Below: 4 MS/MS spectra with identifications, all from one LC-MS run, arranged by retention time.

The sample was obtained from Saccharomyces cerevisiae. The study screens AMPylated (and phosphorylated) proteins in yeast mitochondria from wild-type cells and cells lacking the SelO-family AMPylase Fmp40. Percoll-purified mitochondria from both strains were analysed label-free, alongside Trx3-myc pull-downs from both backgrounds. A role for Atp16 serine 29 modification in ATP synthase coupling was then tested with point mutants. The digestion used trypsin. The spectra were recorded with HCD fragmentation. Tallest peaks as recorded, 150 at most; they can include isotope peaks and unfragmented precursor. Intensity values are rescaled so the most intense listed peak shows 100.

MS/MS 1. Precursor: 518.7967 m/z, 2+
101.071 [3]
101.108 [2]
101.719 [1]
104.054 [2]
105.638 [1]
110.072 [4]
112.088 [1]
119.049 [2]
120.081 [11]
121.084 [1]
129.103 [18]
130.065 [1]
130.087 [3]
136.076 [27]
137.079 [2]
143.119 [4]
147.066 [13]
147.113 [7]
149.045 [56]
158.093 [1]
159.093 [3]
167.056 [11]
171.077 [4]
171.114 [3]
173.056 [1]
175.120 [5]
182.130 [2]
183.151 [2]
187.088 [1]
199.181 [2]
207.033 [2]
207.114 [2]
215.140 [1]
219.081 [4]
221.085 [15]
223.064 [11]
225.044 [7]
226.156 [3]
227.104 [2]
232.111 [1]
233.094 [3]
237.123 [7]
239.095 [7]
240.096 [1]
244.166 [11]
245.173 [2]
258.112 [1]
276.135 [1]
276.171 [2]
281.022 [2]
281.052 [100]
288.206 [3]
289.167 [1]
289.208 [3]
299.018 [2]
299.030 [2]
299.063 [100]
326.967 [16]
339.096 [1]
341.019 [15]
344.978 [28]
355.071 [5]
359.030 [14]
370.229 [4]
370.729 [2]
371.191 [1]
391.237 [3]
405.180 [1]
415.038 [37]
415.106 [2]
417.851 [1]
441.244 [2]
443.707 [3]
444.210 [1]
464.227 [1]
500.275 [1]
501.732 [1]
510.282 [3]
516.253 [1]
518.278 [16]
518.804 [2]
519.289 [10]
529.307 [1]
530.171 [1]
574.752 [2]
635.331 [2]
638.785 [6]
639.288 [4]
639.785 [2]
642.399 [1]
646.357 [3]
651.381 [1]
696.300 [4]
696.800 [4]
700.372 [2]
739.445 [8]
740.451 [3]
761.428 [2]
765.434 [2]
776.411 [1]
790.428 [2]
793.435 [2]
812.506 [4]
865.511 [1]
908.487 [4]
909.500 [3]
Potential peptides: {"KFQEIFPK": "90%"}
Error: +3.4 ppm
Matched peaks: 101.071 = imm(Q) | 101.108 = a1 | 120.081 = imm(F) | 121.084 = imm(F) iso1 | 129.103 = y1-H2O | 130.087 = y1-NH3 | 147.113 = y1 | 226.156 = y2-H2O | 244.166 = y2 | 276.171 = b2 | 391.237 = y3 | 510.282 = prec-NH3++ | 516.253 = b4-NH3 | 646.357 = b5 | 761.428 = y6 | 765.434 = a6 | 776.411 = b6-NH3 | 793.435 = b6 | 908.487 = y7

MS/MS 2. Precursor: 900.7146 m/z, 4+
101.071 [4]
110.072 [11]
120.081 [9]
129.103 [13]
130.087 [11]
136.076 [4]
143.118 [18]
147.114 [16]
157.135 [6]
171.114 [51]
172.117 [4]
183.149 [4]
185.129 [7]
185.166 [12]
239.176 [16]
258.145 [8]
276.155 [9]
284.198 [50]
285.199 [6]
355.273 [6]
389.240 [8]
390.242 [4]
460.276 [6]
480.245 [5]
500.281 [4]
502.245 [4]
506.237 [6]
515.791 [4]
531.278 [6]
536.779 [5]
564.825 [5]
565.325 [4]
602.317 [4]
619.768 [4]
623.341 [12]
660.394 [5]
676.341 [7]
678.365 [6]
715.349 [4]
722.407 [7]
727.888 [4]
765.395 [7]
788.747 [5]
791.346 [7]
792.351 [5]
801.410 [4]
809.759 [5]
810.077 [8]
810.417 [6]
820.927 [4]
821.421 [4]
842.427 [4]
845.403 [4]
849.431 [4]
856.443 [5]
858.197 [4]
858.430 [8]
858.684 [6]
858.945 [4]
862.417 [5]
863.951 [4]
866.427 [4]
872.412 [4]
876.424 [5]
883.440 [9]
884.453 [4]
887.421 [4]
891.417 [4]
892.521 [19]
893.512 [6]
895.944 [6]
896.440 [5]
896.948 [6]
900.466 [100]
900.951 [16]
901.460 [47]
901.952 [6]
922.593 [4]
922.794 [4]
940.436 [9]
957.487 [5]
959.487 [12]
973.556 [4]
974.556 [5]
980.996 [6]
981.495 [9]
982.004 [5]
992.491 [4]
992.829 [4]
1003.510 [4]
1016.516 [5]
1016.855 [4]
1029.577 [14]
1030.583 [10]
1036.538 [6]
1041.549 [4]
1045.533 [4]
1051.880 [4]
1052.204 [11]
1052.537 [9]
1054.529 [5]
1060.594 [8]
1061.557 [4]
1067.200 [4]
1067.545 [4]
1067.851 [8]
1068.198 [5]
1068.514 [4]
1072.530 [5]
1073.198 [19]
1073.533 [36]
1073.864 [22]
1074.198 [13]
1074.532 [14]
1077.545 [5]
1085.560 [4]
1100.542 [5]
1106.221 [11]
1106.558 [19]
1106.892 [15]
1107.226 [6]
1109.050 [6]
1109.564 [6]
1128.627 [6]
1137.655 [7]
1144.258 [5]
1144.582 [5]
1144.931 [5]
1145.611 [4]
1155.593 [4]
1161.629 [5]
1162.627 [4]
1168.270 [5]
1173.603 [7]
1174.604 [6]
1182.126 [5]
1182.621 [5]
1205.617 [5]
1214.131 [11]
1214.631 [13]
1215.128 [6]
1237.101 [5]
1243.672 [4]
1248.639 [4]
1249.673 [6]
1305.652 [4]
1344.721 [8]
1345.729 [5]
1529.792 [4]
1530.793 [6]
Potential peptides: {"VALVGDAAHTTHPLAGQGLNM[Oxidation]GQTDVHGLVYALEK": "99%"}
Error: +2.5 ppm
Matched peaks: 101.071 = imm(Q) | 110.072 = imm(H) | 129.103 = y1-H2O | 130.087 = y1-NH3 | 136.076 = imm(Y) | 143.118 = a2 | 147.114 = y1 | 157.135 = internal-AL-CO | 171.114 = b2 | 172.117 = b2 iso1 | 185.129 = internal-AL | 258.145 = y2-H2O | 276.155 = y2 | 284.198 = b3 | 285.199 = b3 iso1 | 389.240 = y3 | 390.242 = y3 iso1 | 460.276 = y4 | 564.825 = y10++ | 565.325 = y10++ iso1 | 623.341 = y5 | 722.407 = y6 | 727.888 = b15++ | 765.395 = y14++ | 809.759 = y23+++ | 887.421 = y16-NH3++ | 892.521 = y8 | 895.944 = y16++ | 896.440 = y16++ iso1 | 896.948 = y16++ iso2 | 922.794 = y26+++ | 980.996 = y18++ | 981.495 = y18++ iso1 | 982.004 = y18++ iso2 | 1029.577 = y9 | 1030.583 = y9 iso1 | 1036.538 = b11 | 1073.198 = y31+++ | 1073.533 = y31+++ iso1 | 1073.864 = y31+++ iso2 | 1074.198 = y31+++ iso3 | 1100.542 = y21-NH3++ | 1106.221 = y32+++ | 1106.558 = y32+++ iso1 | 1106.892 = y32+++ iso2 | 1107.226 = y32+++ iso3 | 1109.050 = y21++ | 1128.627 = y10 | 1145.611 = a12 | 1155.593 = b12-H2O | 1173.603 = b12 | 1174.604 = b12 iso1 | 1182.126 = y23-CH4SO++ | 1182.621 = y23-CH4SO++ iso1 | 1205.617 = y23-NH3++ | 1214.131 = y23++ | 1214.631 = y23++ iso1 | 1215.128 = y23++ iso2 | 1243.672 = y11 | 1344.721 = y12 | 1345.729 = y12 iso1 | 1529.792 = y14 | 1530.793 = y14 iso1

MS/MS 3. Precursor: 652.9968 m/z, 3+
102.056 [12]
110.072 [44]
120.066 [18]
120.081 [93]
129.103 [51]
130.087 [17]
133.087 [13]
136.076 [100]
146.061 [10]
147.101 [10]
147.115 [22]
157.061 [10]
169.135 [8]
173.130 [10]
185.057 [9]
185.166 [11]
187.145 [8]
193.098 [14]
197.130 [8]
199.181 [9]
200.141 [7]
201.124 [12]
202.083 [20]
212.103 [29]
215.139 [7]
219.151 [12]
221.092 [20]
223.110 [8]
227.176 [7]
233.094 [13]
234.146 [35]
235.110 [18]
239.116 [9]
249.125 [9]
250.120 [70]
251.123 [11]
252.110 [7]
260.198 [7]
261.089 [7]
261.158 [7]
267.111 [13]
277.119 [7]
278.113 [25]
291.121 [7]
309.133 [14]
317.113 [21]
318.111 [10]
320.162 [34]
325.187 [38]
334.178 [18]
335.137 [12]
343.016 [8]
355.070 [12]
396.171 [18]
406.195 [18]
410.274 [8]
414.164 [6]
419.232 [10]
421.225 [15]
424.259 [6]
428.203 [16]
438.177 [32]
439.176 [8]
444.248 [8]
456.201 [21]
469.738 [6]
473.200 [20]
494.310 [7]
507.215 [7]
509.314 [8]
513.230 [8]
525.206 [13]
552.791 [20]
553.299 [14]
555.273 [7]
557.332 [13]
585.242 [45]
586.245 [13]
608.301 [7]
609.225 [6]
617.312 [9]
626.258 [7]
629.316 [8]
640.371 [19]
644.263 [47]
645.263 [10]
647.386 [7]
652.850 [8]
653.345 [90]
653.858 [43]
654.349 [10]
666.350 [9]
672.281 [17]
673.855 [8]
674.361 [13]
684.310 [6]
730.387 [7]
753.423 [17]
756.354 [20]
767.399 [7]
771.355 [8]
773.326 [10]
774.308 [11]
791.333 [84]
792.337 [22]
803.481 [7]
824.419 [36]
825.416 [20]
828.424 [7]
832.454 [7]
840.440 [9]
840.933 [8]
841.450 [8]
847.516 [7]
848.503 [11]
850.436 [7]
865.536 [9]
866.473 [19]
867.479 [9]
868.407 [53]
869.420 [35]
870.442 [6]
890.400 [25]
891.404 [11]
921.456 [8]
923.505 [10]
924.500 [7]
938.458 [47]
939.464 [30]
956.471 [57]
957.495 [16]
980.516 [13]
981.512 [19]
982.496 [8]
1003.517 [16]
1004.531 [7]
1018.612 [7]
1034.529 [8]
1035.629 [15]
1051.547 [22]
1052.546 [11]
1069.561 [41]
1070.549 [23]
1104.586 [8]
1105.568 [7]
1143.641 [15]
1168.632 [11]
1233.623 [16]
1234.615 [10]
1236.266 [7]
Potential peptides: {"NYGYLIETHLSFIGDSK": "99%"}
Error: +2.9 ppm
Matched peaks: 102.056 = imm(E) | 110.072 = imm(H) | 120.081 = imm(F) | 129.103 = y1-H2O | 130.087 = y1-NH3 | 136.076 = imm(Y) | 147.115 = y1 | 234.146 = y2 | 250.120 = a2 | 251.123 = a2 iso1 | 261.089 = b2-NH3 | 278.113 = b2 | 318.111 = b3-NH3 | 334.178 = internal-GYL | 335.137 = b3 | 406.195 = y4 | 552.791 = y10++ | 608.301 = y11-H2O++ | 617.312 = y11++ | 666.350 = y6 | 673.855 = y12++ | 674.361 = y12++ iso1 | 767.399 = b13-H2O++ | 840.440 = y15++ | 866.473 = y8 | 867.479 = y8 iso1 | 1003.517 = y9 | 1104.586 = y10 | 1233.623 = y11

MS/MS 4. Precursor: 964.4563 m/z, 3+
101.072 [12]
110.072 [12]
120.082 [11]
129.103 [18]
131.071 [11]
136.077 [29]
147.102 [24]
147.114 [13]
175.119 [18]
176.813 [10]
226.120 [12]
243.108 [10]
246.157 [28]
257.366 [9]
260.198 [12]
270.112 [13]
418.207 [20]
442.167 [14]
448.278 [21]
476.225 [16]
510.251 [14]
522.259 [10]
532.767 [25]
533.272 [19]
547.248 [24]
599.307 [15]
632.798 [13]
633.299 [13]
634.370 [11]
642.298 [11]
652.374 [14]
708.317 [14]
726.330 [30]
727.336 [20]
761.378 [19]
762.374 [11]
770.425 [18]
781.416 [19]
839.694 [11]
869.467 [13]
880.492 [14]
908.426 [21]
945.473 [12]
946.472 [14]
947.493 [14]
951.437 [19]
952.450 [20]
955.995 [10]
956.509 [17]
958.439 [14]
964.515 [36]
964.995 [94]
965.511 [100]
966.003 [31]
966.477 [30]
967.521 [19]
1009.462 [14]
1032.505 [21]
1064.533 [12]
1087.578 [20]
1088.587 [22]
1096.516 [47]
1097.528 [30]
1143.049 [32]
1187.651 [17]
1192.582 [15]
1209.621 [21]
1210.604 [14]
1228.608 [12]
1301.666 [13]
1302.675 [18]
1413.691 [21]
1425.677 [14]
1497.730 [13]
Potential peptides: {"MHQLSEPQIMSIASELSTM[Oxidation]TIEGDAR": "90%"}
Error: -1.4 ppm
Matched peaks: 101.072 = imm(Q) | 110.072 = imm(H) | 175.119 = y1 | 246.157 = y2 | 418.207 = y4 | 476.225 = b8++ | 510.251 = b4 | 532.767 = b9++ | 533.272 = b9++ iso1 | 547.248 = y5 | 632.798 = b11-H2O++ | 633.299 = b11-NH3++ | 708.317 = b6-H2O | 726.330 = b6 | 727.336 = b6 iso1 | 761.378 = y7 | 908.426 = y8 | 945.473 = y9-CH4SO | 946.472 = y9-CH4SO iso1 | 951.437 = b8 | 1009.462 = y9 | 1032.505 = y10-CH4SO | 1064.533 = b9 | 1096.516 = y10 | 1097.528 = y10 iso1 | 1228.608 = b22-H2O++ | 1425.677 = y13